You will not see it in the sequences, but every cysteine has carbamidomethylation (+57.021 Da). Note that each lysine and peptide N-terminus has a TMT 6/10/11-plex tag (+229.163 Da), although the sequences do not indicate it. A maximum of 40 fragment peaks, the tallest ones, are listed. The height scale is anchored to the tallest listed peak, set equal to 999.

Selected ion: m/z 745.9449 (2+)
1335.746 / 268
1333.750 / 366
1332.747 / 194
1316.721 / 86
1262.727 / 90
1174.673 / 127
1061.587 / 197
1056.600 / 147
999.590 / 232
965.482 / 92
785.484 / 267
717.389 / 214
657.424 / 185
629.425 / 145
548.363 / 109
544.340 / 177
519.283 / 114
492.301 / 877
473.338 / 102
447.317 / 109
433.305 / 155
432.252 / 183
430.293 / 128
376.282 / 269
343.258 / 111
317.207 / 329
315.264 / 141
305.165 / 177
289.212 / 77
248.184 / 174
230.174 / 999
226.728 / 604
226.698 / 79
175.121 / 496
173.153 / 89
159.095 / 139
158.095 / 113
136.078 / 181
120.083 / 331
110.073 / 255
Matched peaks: 120.083: F immonium, 158.095: y1-NH3, 175.121: y1, 230.174: tag ion, 289.212: a1, 305.165: y2-NH3, 317.207: b1, 430.293: b2, 492.301: y4, 544.340: b4, 629.425: a5, 657.424: b5, 785.484: b6, 999.590: b8, 1056.600: b9, 1061.587: y10, 1174.673: y11
Call: SIGGIQVDGLFR 99%
Molecular formula: C64[13C]4H112N17[15N]O19
Calculated monoisotopic mass: 1489.8456 Da
Error: +19.9 ppm
Share of listed intensity explained: 55%
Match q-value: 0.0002
Observed mass: 1489.875 Da

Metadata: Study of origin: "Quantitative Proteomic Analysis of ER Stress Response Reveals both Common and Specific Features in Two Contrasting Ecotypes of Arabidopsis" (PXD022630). In terms of species, the sample is from Arabidopsis thaliana. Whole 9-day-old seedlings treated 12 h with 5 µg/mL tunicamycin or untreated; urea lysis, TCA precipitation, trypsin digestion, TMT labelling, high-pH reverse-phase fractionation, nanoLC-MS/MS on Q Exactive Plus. Experimental condition: material: whole seedlings. For digestion, trypsin was used. Fragmented using HCD.